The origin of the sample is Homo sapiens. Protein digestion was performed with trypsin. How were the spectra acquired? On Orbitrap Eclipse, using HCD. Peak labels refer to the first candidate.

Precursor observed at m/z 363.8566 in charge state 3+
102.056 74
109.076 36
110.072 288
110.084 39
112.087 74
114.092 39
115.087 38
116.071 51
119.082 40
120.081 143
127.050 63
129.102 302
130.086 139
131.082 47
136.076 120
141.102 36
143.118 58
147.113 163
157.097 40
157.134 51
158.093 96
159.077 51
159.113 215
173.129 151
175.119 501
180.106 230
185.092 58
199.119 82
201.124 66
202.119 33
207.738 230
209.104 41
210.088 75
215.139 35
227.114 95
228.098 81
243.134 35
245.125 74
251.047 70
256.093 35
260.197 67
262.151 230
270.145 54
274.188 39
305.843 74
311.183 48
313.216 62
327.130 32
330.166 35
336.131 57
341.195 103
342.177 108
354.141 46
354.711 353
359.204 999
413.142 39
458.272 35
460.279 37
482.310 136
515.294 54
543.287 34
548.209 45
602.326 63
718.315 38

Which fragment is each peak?
immonium E 102.06
immonium R-NH3 112.09
a2 131.08
y1-NH3 158.09
b2 159.08
y1 175.12
y3 2+ 180.11
b3-H2O 228.10
y2-NH3 245.13
y2 262.15
int. SLE 330.17
y3-H2O 341.20
y3-NH3 342.18
y3 359.20
y4 458.27
y5 515.29
y6 602.33

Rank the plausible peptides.
ASSLESGVPSR
Estimated probability: 0.99
Alternatives: nothing close

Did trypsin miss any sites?
There are none.

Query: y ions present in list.
y1, y2, y3, y4, y5 and y6.

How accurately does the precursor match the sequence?
Against the calculated m/z of 363.8560, the error is +1.6 ppm.